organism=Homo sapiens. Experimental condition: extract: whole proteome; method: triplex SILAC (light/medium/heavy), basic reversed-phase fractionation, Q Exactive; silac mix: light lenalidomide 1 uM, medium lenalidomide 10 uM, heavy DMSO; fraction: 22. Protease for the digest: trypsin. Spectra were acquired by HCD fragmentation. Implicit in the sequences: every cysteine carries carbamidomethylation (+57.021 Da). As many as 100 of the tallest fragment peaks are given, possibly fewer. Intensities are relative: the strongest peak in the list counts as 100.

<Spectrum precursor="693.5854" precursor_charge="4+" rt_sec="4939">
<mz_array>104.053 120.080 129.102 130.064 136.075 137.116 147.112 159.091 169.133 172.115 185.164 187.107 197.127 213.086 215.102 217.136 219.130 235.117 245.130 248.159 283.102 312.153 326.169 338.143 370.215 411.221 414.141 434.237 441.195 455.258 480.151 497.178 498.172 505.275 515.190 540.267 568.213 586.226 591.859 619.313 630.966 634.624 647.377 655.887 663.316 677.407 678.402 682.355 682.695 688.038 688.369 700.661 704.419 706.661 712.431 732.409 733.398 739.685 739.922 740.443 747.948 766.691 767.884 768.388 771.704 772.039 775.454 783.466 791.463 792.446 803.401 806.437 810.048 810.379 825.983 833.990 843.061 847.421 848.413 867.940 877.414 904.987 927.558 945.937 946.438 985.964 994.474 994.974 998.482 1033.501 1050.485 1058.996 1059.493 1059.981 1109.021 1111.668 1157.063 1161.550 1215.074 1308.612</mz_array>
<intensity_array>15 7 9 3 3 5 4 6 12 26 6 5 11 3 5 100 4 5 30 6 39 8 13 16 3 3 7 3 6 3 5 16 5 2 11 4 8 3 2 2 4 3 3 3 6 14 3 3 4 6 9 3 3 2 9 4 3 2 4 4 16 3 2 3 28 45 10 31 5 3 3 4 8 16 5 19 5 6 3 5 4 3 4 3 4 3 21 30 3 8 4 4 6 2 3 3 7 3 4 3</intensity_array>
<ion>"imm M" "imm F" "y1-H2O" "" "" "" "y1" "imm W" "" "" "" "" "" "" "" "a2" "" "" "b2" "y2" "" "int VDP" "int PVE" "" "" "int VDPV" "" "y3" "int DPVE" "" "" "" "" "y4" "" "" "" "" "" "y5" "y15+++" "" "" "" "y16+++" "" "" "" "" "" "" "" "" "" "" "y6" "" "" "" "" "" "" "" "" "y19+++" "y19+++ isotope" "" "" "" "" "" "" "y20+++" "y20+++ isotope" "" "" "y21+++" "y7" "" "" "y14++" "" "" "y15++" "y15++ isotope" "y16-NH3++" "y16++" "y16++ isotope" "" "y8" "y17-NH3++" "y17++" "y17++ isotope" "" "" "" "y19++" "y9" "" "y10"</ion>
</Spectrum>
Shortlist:
1. MIVDPVEPHGEMKFQWDLNAWTK	0.99
Molecular formula: C127H187N31O35S2
Share of listed intensity explained: 51%
Bonds covered: 17 of 22
Source protein: Transcription intermediary factor 1-beta (TRIM28, Q13263)
Observed mass: 2770.312 Da
Order not shown by the fragments: M1-I2, P5-V6, G10-K13